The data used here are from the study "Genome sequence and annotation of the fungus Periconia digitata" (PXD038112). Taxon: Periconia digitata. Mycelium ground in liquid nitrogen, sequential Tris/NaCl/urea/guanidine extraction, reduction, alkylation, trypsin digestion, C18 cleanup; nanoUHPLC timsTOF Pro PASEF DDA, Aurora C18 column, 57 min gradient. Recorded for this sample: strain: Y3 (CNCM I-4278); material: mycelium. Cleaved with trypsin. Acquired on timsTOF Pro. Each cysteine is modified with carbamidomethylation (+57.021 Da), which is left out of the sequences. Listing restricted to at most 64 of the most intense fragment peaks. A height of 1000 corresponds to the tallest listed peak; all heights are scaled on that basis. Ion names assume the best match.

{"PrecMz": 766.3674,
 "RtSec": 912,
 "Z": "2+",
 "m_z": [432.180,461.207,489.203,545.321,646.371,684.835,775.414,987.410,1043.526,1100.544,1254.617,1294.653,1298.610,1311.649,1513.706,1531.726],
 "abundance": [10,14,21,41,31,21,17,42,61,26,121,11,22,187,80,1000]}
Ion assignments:
m/z 432.18: b5
m/z 461.21: a6
m/z 489.20: b6
m/z 545.32: y5
m/z 646.37: y6
m/z 684.84: y15++
m/z 775.41: y7
m/z 987.41: b11
m/z 1043.53: y10
m/z 1100.54: y11
m/z 1254.62: y13
m/z 1298.61: b14
m/z 1311.65: y14
m/z 1531.73: p
Leading candidate: YGGPGGPGNETPTISK (prob. 99%)
Modifications: none | Formula: C66H102N18O24 | Mass error: -7.3 ppm | Protein's organism: Periconia digitata